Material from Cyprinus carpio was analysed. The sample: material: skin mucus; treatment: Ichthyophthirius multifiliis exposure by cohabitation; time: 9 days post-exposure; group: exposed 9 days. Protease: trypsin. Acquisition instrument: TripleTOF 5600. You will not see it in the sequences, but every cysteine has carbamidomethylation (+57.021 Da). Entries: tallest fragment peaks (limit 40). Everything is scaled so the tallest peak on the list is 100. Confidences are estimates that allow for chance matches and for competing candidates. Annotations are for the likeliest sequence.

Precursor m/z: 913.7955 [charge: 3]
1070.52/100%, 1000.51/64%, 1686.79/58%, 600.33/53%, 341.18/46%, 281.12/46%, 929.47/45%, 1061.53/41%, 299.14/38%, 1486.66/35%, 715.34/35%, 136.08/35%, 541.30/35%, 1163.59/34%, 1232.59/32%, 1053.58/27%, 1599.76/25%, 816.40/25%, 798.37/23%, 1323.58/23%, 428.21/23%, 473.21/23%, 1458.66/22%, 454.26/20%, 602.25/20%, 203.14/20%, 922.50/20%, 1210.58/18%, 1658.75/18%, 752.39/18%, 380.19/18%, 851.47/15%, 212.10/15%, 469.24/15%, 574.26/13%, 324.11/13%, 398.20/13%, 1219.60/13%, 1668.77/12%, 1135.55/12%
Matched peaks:
y2+ +AI: 203.14
y6+: 600.33
y10+: 1053.58
b4+: 473.21
b5+ +E: 602.25
b6+ +L: 715.34
b7+ +T: 816.40
b8+ +L: 929.47
b9+ +A: 1000.51
b10+ +Y: 1163.59
b11+ +C: 1323.58
b12+ +Y: 1486.66
b13+ +L: 1599.76
b14+ +S: 1686.79
b18++: 1070.52
b21++ +PNS: 1219.60
b7-H2O+: 798.37
b14-H2O+: 1668.77
b18-H2O++: 1061.53
b21-H2O++: 1210.58
a5+: 574.26
int(PN): 212.10
int(PNS-H2O): 281.12
int(PNS): 299.14
int(PDK): 341.18
int(PNSV): 398.20
int(PNSVA): 469.24
imm(Y): 136.08
Interpretation: SRNDELTLAYCYLSPDKIPNSVAI
Reliability: 0.99
PTMs: only the fixed ones; Formula: C120H191N31O40S; Monoisotopic mass: 2738.3585 Da; Mass error: +2.2 ppm; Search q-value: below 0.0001; Residues the ladder does not order: S1-D4, P15-I18, P19-S21, A23-I24